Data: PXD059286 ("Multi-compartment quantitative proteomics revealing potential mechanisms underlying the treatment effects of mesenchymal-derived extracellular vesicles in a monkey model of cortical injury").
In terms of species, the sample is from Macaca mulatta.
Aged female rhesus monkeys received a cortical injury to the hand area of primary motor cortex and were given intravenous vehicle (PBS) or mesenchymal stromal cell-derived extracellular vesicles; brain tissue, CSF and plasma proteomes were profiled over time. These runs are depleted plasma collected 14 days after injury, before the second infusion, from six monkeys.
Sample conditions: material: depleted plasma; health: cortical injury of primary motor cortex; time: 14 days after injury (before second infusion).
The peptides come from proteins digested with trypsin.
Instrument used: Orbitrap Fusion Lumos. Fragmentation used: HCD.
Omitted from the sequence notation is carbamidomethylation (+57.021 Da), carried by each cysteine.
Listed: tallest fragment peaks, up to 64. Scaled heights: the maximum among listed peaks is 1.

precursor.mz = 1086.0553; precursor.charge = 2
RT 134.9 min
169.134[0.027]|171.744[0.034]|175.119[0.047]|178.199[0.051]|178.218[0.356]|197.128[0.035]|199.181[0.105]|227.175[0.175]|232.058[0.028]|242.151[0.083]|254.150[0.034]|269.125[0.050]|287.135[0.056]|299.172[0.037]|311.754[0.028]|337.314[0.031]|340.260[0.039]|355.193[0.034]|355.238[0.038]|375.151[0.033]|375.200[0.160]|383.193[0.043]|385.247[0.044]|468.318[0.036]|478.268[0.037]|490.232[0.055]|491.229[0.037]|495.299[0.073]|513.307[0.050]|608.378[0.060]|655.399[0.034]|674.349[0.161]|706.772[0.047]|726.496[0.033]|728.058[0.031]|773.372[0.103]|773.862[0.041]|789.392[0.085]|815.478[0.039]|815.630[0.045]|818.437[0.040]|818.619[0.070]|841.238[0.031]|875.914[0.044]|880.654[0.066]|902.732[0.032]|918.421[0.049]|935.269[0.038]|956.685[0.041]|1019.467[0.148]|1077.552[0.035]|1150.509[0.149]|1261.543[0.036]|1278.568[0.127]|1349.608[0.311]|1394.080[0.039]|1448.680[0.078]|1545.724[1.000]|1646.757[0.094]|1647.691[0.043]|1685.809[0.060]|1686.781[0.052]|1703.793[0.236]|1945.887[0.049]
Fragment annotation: 1545.724 -> y14, 1349.608 -> y12, 1703.793 -> y16, 227.175 -> b2, 674.349 -> y6, 375.200 -> y3, 1150.509 -> y10, 1019.467 -> y9, 1278.568 -> y11, 199.181 -> a2, 773.372 -> y14^2+, 1646.757 -> y15, 242.151 -> internal LQ, 1448.680 -> y13, 1685.809 -> y16-H2O, 608.378 -> b6-H2O, 287.135 -> y2-NH3, 490.232 -> y4, 1686.781 -> y16-NH3, 918.421 -> y8, 175.119 -> y1, 340.260 -> b3, 299.172 -> internal LQG, 468.318 -> b4, 1261.543 -> y11-NH3, 1077.552 -> prec-NH3^2+, 197.128 -> internal PV, 169.134 -> internal PV-CO
Best candidate: ILLQGTPVAQMTEDAIDAER - 0.99
Backbone bonds with an ion: 15 of 19 | Observed mass: 2170.096 Da | Order not shown by the fragments: E13-D14, A15-I16, A18-E19